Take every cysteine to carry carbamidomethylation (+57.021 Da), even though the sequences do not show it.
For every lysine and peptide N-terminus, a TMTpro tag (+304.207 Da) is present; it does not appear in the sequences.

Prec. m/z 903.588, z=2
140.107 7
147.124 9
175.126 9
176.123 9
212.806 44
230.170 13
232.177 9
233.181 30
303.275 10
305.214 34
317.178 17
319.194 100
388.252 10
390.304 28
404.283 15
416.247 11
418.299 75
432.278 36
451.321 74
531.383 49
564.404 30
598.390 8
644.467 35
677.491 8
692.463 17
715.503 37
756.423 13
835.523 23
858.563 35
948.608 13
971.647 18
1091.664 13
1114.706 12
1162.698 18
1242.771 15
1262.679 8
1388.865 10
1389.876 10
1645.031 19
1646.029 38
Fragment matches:
mz,ion
451.321,y1 +K
564.404,y2 +L
692.463,y3 +Q
835.523,y4 +E(+14.02)
948.608,y5 +L
1091.664,y6 +E(+14.02)
1162.698,y7 +A
1388.865,y9 +LL
418.299,b1 +I
531.383,b2 +L
644.467,b3 +L
715.503,b4 +A
858.563,b5 +E(+14.02)
971.647,b6 +L
1114.706,b7 +E(+14.02)
1242.771,b8 +Q
390.304,a1
305.214,tag ion
1389.876,y9 isotope
Putative peptide: ILLAE(+14.02)LE(+14.02)QLK - high, 90%
Mods: methylation on E5 and methylation on E7
Calculated mass: 1805.1523 Da
Matched intensity: 57%
Source protein: Vimentin (VIM, P08670)
Protein's organism: Homo sapiens
Neutral mass: 1805.161 Da
Order not fixed by the main ion series: none

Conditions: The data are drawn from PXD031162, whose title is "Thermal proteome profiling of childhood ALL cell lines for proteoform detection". Sample organism: Homo sapiens. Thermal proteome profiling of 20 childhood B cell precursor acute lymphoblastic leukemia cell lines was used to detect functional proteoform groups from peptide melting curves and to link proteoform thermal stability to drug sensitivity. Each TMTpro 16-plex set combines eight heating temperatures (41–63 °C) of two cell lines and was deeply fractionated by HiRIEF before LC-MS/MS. Conditions of this sample: material: cells; health: childhood B cell precursor acute lymphoblastic leukemia; extract: soluble protein after heat treatment; fraction: 56. Protease used: trypsin. For these measurements the instrument was Q Exactive HF and fragmentation was done by HCD.